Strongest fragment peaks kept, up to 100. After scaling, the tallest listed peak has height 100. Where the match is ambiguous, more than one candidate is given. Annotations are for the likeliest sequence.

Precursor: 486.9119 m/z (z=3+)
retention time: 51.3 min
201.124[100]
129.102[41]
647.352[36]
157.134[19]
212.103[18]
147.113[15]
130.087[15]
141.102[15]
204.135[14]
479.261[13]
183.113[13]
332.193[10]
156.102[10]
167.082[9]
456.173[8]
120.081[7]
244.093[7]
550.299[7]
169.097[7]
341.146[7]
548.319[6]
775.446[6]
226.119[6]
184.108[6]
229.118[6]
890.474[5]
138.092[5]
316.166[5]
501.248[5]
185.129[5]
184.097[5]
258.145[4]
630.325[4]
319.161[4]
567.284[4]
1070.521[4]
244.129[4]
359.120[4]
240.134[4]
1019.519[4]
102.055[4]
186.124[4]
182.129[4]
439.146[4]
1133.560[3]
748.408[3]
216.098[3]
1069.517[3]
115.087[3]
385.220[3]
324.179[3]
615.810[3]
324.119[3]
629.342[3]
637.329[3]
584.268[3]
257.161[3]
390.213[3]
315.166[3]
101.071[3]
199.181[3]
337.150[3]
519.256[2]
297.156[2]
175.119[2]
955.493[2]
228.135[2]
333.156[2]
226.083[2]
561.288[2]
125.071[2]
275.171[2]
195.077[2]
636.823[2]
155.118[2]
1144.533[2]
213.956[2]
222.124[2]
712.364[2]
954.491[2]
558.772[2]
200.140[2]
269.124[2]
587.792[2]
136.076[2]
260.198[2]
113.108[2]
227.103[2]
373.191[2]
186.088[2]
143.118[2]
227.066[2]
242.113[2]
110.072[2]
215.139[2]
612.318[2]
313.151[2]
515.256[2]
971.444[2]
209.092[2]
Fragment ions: 101.071 [immonium Q] | 102.055 [immonium E] | 120.081 [immonium F] | 129.102 [y1-H2O] | 130.087 [y1-NH3] | 138.092 [y2++] | 141.102 [int PA-CO] | 147.113 [y1] | 169.097 [int PA] | 184.108 [int PN-CO] | 186.088 [int GQ] | 201.124 [a2] | 212.103 [int PN] | 216.098 [int NE-CO] | 226.083 [int NE-H2O] | 229.118 [b2] | 240.134 [y4++] | 244.093 [int NE] | 244.129 [int DK] | 257.161 [y2-H2O] | 258.145 [y2-NH3] | 275.171 [y2] | 315.166 [y3-NH3] | 316.166 [int PAF] | 324.179 [y6++] | 332.193 [y3] | 333.156 [int FGQ] | 341.146 [int PNE] | 359.120 [int NED] | 373.191 [int PAFG] | 456.173 [int PNED] | 479.261 [y4] | 501.248 [int PAFGQ] | 550.299 [y5] | 558.772 [y10-NH3++] | 567.284 [y10++] | 584.268 [b11-NH3++] | 615.810 [y11++] | 630.325 [y6-NH3] | 647.352 [y6] | 775.446 [y7] | 890.474 [y8] | 1019.519 [y9] | 1133.560 [y10]
Proposed sequence: DLPNEDKPAFGQK
Reliability: 99%
PTMs: none | Chemical formula: C64H99N17O22 | Error: -0.8 ppm | Explained intensity: 68% | Cleavages seen: 11 of 12 | Protein match: Phenylalanine--tRNA ligase alpha subunit (pheS, A0A0D6HST8) | Species: Staphylococcus aureus | Order not fixed by the main ion series: D1-L2

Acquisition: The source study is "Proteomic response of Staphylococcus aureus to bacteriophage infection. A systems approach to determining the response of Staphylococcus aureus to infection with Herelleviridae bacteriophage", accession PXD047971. The biological material was derived from Staphylococcus aureus. Recorded for this sample: strain: SA191REV (sequence type 239); material: cells; medium: LB. Digestion: trypsin. The mass spectrometer was Q Exactive HF.